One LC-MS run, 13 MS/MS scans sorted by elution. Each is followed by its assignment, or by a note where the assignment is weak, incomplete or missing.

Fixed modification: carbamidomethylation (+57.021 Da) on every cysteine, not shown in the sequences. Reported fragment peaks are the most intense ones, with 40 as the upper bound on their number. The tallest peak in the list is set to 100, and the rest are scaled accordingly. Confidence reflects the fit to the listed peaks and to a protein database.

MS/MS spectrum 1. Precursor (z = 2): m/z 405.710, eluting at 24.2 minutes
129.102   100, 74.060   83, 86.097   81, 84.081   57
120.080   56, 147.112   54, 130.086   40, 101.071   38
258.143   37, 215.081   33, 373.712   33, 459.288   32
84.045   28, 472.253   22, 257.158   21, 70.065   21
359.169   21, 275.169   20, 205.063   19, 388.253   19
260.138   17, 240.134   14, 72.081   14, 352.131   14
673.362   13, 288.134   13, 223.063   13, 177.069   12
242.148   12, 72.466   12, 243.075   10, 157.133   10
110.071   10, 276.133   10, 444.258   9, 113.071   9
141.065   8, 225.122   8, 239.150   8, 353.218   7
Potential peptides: {"M[+15.9949]GFALQK": 0.99}
Mods: oxidation on M1
Labelled peaks:
84.045 immonium Q-NH3
84.081 immonium K-NH3
86.097 immonium L/I
101.071 immonium Q
120.080 immonium F
129.102 y1-H2O
130.086 y1-NH3
141.065 b2-CH4SO
147.112 y1
177.069 a2
205.063 b2
257.158 y2-H2O
258.143 y2-NH3
275.169 y2
276.133 internal-GFA
288.134 b3-CH4SO
352.131 b3
359.169 b4-CH4SO
373.712 precursor-CH4SO^2
388.253 y3
459.288 y4
472.253 b5-CH4SO

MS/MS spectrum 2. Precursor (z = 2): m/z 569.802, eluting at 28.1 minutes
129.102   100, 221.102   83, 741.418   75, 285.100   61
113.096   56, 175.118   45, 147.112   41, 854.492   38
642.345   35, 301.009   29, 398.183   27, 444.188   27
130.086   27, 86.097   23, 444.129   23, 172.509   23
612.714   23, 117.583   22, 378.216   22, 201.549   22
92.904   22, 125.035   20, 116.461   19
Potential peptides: {"M[+15.9949]HIVAGLPER": 0.90}
Mods: oxidation on M1
Labelled peaks:
86.097 immonium L/I
175.118 y1
221.102 b2-CH4SO
285.100 b2
398.183 b3
642.345 y6
741.418 y7
854.492 y8

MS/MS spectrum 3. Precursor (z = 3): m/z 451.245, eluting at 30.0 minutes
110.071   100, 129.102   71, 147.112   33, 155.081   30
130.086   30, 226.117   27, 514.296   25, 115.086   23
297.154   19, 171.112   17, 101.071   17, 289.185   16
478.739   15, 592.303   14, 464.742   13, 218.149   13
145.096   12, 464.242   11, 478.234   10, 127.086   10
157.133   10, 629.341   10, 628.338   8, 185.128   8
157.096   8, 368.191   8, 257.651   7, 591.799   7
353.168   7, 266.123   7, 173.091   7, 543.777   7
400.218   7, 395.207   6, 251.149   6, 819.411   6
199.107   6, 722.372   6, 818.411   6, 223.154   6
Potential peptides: {"LAAAQAALSVHDGK": 0.60}
Labelled peaks:
101.071 immonium Q
110.071 immonium H
129.102 y1-H2O
130.086 y1-NH3
147.112 y1
157.133 a2
185.128 b2

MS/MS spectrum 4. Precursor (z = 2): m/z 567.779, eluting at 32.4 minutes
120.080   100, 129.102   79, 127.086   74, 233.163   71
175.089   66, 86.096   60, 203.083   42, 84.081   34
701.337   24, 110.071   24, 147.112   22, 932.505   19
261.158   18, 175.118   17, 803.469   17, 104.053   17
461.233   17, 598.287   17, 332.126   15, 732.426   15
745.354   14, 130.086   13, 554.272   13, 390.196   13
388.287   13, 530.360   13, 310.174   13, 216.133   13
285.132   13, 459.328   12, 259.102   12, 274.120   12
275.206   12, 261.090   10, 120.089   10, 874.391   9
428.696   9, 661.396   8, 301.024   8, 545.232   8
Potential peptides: {"FLEFHANEK": 0.99}
Mods: none
Labelled peaks:
84.081 immonium K-NH3
86.096 immonium L/I
110.071 immonium H
120.080 immonium F
129.102 y1-H2O
130.086 y1-NH3
147.112 y1
233.163 a2
261.158 b2
390.196 b3
428.696 y7-H2O^2
461.233 y4
598.287 y5
745.354 b6
874.391 y7

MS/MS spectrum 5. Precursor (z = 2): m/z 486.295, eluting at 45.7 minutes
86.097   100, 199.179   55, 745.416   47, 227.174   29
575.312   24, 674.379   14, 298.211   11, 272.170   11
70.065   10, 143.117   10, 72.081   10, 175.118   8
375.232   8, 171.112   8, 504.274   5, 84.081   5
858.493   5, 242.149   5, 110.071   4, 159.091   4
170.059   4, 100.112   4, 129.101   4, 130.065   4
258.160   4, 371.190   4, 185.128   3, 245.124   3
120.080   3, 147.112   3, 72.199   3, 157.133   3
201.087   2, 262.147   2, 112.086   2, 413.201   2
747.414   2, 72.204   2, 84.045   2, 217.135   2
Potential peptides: {"LLAVAEISR": 0.99}
Mods: none
Labelled peaks:
72.081 immonium V
84.045 immonium E-H2O
86.097 immonium L/I
112.086 immonium R-NH3
143.117 internal-AV-CO
157.133 internal-LA-CO
171.112 internal-AV
175.118 y1
185.128 internal-LA
199.179 a2
201.087 internal-AE
227.174 b2
242.149 internal-AVA
245.124 y2-NH3
262.147 y2
298.211 b3
371.190 internal-AVAE
375.232 y3
504.274 y4
575.312 y5
674.379 y6
745.416 y7
858.493 y8

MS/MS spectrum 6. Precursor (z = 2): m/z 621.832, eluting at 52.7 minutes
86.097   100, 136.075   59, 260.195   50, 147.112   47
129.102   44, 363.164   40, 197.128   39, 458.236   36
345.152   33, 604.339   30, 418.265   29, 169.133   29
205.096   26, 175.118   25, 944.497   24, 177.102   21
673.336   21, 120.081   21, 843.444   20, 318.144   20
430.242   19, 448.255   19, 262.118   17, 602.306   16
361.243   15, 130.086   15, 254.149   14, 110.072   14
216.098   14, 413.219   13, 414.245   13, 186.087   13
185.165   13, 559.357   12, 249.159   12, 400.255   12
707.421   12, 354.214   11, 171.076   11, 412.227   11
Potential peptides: {"GAGLTGLAGMPAAR": 0.99}
Mods: none
Labelled peaks:
86.097 immonium L/I
175.118 y1
186.087 b3
414.245 y4
602.306 y6
673.336 y7
843.444 y9
944.497 y10

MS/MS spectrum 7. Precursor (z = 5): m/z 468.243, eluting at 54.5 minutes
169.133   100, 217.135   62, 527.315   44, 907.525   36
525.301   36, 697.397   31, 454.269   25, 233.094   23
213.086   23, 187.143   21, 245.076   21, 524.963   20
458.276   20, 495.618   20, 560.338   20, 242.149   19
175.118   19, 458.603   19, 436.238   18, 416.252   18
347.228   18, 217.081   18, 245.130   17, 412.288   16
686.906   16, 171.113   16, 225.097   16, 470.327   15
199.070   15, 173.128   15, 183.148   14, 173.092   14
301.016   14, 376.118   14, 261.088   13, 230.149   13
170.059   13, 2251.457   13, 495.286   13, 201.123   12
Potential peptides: {"LMEDEFAEHSIKPIHNVSIK": 0.90}
Mods: none
Labelled peaks:
217.135 a2
245.130 b2
347.228 y3
376.118 internal-MED
454.269 y8^2
458.276 y12^3
524.963 y14^3
525.301 y14^3 isotope
560.338 y5
686.906 y12^2
697.397 y6
907.525 y8

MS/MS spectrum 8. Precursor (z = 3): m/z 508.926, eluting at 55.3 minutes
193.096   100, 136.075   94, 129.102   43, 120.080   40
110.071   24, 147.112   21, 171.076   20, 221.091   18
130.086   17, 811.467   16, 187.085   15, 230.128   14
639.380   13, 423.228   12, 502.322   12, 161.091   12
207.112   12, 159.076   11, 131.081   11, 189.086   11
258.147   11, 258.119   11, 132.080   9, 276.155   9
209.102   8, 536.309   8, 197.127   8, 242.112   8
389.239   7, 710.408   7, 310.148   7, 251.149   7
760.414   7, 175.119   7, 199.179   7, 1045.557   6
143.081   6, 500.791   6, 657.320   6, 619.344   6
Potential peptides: {"GYTSASFTAHLLEK": 0.99}
Mods: none
Labelled peaks:
110.071 immonium H
120.080 immonium F
129.102 y1-H2O
130.086 y1-NH3
131.081 internal-SA-CO
136.075 immonium Y
147.112 y1
159.076 internal-SA
161.091 internal-TS-CO
171.076 internal-TS-H2O
189.086 internal-TS
193.096 a2
209.102 internal-AH
221.091 b2
251.149 internal-HL
258.147 y2-H2O
276.155 y2
310.148 internal-TAH
389.239 y3
502.322 y4
639.380 y5
710.408 y6
811.467 y7
1045.557 y9

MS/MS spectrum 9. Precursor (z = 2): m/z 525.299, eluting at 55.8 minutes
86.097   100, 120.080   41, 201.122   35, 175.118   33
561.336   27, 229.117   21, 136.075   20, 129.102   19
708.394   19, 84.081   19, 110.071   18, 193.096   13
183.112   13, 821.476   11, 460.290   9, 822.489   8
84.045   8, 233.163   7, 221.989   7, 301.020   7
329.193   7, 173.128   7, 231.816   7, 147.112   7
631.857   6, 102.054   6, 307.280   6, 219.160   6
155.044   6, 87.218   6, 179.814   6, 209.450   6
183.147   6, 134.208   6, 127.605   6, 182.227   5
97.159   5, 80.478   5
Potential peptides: {"EVLFTVVSR": 0.99}
Mods: none
Labelled peaks:
84.045 immonium E-H2O
86.097 immonium L/I
102.054 a1
120.080 immonium F
175.118 y1
201.122 a2
229.117 b2
460.290 y4
561.336 y5
708.394 y6
821.476 y7

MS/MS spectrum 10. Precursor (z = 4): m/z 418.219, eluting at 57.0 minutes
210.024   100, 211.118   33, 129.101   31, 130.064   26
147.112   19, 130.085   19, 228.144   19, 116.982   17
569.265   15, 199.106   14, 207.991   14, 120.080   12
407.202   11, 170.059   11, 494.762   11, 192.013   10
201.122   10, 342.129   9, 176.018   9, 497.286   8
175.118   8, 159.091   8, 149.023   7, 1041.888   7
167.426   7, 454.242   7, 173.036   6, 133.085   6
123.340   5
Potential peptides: {"ARPEDIDRAWEALK": 0.90}
Mods: none
Labelled peaks:
129.101 y1-H2O
130.085 y1-NH3
147.112 y1
159.091 immonium W
211.118 b2-NH3
228.144 b2
342.129 internal-PED
454.242 b4
494.762 y8^2
569.265 b5

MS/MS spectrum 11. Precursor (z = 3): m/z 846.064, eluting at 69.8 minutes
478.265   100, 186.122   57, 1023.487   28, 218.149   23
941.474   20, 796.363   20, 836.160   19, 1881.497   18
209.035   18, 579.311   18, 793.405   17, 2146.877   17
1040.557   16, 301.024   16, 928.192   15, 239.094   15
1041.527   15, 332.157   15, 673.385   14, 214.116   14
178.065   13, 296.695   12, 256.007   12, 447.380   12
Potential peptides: {"NVTACHLAGVCQGEVFDVTPYAK": 0.90}
Mods: only the fixed ones
Labelled peaks:
186.122 a2
214.116 b2
218.149 y2
332.157 internal-PYA
478.265 y4
579.311 y5
793.405 y7
796.363 b7
1023.487 b10

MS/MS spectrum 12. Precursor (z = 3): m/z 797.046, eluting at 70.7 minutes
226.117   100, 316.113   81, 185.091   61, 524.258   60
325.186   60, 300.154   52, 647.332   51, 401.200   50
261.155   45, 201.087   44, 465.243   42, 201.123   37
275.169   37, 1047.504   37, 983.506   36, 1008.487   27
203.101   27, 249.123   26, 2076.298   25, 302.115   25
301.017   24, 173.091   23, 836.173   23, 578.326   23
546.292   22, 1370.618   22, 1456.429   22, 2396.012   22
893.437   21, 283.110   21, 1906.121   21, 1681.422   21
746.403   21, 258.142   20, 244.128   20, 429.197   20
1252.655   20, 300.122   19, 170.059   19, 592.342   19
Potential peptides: {"AEDIAPQVSWGTSPGM[+15.9949]VTGVDQK": 0.90}
Mods: oxidation on M16
Labelled peaks:
173.091 a2
201.087 b2
258.142 y2-NH3
275.169 y2
300.154 internal-DIA
302.115 internal-PGM[+15.9949]
316.113 b3
325.186 internal-PQV
401.200 a4
429.197 b4
524.258 y10^2
546.292 y5
647.332 y6
746.403 y7
893.437 y8
983.506 y10-CH4SO
1047.504 y10

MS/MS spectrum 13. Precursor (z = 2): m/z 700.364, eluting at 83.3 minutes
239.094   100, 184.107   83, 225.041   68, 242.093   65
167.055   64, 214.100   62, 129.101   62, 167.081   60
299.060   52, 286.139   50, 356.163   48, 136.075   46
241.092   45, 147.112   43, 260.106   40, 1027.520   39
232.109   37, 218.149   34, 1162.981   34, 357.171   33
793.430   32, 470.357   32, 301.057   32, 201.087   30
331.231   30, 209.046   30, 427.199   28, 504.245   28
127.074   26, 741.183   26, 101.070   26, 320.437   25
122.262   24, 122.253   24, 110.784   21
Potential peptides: {"QMIAYYVAELAK": 0.90}
Mods: none
Labelled peaks:
101.070 a1
129.101 y1-H2O
136.075 immonium Y
147.112 y1
218.149 y2
232.109 a2
242.093 b2-H2O
260.106 b2
331.231 y3
356.163 b3-NH3
427.199 b4-NH3
793.430 y7
1027.520 y9

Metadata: The sample material stems from Nitrospira moscoviensis. Experimental condition: run type: fraction series; strain: M-1; genome: NZ_CP011801.1; material: cells; medium: NOB mineral salts medium with nitrite; setting: membrane bioreactor, steady state; extract: soluble protein fraction, high pH reversed-phase fractionated; fraction: high pH fraction 5. The enzyme used for digestion was trypsin. The mass spectrometer was Q Exactive.